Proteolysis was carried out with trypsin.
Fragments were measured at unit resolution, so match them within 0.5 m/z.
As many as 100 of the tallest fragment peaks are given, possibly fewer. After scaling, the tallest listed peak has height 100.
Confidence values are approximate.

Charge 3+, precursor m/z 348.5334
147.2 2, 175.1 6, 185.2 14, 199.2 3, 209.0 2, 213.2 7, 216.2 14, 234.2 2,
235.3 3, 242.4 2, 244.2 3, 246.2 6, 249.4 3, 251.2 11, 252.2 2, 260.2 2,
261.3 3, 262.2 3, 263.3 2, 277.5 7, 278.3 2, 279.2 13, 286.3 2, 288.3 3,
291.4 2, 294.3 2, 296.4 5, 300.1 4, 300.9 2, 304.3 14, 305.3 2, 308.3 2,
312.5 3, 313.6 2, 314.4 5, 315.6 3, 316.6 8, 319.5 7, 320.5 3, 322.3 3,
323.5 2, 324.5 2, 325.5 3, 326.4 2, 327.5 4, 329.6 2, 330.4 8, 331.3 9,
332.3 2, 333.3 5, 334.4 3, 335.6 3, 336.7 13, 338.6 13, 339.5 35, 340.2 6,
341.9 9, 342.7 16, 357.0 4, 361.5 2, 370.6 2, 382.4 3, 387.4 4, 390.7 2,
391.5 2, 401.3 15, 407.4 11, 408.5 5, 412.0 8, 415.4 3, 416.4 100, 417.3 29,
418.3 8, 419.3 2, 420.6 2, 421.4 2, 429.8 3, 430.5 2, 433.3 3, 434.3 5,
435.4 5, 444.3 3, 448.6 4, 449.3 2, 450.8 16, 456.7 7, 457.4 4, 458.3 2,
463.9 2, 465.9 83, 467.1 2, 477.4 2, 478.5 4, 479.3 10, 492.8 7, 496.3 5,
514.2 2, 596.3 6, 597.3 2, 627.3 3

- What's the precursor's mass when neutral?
  It is 1042.578 Da, since (m/z − 1.00728) × 3 gives that value.

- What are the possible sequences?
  {"LVREELER": "confident"}

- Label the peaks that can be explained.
    416.4 y6++
  465.9 y7++
  342.7 p-H2O+++
  185.2 a2 or b3++
  304.3 y2
  338.6 y5++
  407.4 y6-H2O++
  213.2 b2
  175.1 y1
  627.3 b5

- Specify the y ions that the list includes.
  y1, y2, y5, y6 and y7.